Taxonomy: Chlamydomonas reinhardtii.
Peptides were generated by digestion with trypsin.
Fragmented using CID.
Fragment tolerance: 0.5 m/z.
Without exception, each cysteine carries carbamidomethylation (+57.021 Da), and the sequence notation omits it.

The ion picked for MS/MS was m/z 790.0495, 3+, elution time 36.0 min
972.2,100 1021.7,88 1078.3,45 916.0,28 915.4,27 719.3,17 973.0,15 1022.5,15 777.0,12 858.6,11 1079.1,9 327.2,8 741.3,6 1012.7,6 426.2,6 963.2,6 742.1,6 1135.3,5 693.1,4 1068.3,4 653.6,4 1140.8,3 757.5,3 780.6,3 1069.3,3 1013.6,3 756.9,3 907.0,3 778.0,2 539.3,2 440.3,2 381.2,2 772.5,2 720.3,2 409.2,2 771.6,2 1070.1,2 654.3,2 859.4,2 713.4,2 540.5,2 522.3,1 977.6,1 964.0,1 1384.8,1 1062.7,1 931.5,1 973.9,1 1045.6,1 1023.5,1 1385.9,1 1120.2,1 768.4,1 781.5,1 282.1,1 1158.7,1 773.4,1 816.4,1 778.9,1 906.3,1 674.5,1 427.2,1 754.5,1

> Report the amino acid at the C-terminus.
Lysine, symbol K.

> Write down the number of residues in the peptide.
The peptide has 21 residues.

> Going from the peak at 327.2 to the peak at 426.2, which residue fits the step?
The gap comes to 99.0. The residue that fits is valine (V), residue mass 99.1.

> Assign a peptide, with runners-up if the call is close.
1. VNIVINYDMPESDDKSKGESK	0.99

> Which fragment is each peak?
327.2 b3, 426.2 b4, 427.2 b4 iso1, 539.3 b5, 719.3 y13^2 or y19^3, 777.0 y14^2, 858.6 y15^2 or b15-H2O^2, 915.4 y16^2, 972.2 y17^2, 1021.7 y18^2, 1068.3 b19^2, 1078.3 y19^2, 1135.3 y20^2